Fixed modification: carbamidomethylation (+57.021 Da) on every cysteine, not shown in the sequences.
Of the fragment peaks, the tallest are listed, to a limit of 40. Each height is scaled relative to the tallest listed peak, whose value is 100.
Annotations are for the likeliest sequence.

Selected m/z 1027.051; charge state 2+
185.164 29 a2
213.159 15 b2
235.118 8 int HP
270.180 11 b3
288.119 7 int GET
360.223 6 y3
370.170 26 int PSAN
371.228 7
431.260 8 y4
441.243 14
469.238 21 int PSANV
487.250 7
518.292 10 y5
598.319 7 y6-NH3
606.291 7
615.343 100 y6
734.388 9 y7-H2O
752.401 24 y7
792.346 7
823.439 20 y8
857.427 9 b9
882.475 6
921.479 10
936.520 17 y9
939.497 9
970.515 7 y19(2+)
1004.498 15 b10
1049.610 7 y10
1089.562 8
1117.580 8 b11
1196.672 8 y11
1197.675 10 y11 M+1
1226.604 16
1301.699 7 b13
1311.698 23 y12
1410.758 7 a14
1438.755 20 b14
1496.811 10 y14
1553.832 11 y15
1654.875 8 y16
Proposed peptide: IVGETGGKDFIIAHPSANVK, probability 0.99
Elemental formula: C92H149N25O28; Calculated monoisotopic mass: 2052.1004 Da; Share of listed intensity explained: 84%; Cleavages seen: 16 of 19; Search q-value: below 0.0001; Protein: L-glutamate gamma-semialdehyde dehydrogenase (Fjoh_1753, A5FJ30); Position in protein: 290-309; Species: Flavobacterium johnsoniae; Neutral mass: 2052.087 Da; Order not shown by the fragments: G7-K8, N18-K20

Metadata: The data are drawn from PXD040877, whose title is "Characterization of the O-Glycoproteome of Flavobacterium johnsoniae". Species: Flavobacterium johnsoniae UW101. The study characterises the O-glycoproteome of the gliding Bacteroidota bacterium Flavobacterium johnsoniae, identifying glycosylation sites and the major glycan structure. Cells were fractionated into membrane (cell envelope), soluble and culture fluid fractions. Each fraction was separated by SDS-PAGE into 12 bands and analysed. Sample details: strain: UW101; material: soluble fraction; extract: SDS-PAGE gel bands, trypsin digest. Digestion protease: trypsin. Source instrument: Orbitrap Fusion Lumos.